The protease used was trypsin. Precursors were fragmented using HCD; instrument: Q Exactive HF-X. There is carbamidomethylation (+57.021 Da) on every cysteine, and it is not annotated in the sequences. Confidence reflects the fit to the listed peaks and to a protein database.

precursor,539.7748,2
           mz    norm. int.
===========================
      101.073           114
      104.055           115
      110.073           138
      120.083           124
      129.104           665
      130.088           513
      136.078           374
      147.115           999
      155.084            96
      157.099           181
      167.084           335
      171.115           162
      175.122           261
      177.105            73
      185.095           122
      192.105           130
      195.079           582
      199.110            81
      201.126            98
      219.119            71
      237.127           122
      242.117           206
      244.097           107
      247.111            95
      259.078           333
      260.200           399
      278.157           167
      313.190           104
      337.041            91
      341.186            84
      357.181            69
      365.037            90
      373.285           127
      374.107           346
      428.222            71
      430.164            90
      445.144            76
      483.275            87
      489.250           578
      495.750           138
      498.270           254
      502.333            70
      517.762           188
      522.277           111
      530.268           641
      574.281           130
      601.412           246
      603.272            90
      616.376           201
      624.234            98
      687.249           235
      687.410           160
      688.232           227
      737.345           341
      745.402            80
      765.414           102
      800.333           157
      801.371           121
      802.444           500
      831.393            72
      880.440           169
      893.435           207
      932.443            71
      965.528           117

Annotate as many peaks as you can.
  147.115 y1 +K
  278.157 y2 +M
  765.414 y6
  880.440 y7 +D
  489.250 y8^2 +P
  199.110 b2 +TP
  932.443 b8
  129.104 y1-18
  130.088 y1-17
  171.115 a2
  104.055 M immonium

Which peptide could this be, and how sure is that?
TPDKDMLMK - 95%
Likely co-fragmented peptide: SPGVYFHDR [z=2] - y1 175.122, b2 185.095, b3 242.117, b4 341.186, y4 574.281, y5 737.345, y7 893.435